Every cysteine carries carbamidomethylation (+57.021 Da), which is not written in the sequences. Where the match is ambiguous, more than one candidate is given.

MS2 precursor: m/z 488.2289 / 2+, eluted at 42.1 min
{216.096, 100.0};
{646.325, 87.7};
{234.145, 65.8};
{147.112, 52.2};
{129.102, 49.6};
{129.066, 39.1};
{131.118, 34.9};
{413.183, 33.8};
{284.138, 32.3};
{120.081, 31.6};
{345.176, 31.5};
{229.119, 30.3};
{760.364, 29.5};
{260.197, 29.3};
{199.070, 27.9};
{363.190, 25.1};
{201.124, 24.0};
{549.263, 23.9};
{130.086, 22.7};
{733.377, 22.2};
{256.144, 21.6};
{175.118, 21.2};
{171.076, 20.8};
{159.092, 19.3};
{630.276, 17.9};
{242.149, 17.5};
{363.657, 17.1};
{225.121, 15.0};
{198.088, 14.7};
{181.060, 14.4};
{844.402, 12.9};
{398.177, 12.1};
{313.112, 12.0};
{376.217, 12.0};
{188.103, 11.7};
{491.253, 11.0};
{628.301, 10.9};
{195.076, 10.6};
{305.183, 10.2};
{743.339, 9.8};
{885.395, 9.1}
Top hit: TNNPWESK
How sure: 0.99
Chemical formula: C42H62N12O15; Monoisotopic mass: 974.4458 Da; Cleavages seen: 6 of 7; Protein match: ATP synthase F(0) complex subunit 8 (Mt-atp8, P11608); Protein positions: 47-54; Protein's organism: Rattus norvegicus; Precursor neutral mass: 974.443 Da; Order taken from the database: T1-N2
Assigned peaks: y1 at 147.112; y2 at 234.145; y3 at 363.190; y4 at 549.263; y5 at 646.325; y6 at 760.364; b2 at 216.096; y1-H2O at 129.102; y1-NH3 at 130.086; y3-H2O at 345.176; y5-H2O at 628.301; y6-NH3 at 743.339; b2-H2O at 198.088; b2-NH3 at 199.070; b3-NH3 at 313.112; a2 at 188.103; internal PW-CO at 256.144; internal PW at 284.138; internal PWE at 413.183; imm(W) at 159.092

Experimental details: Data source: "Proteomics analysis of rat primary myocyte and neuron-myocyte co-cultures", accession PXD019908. The sample derives from Rattus norvegicus. Protein cleavage by trypsin. Spectra were acquired on Q Exactive.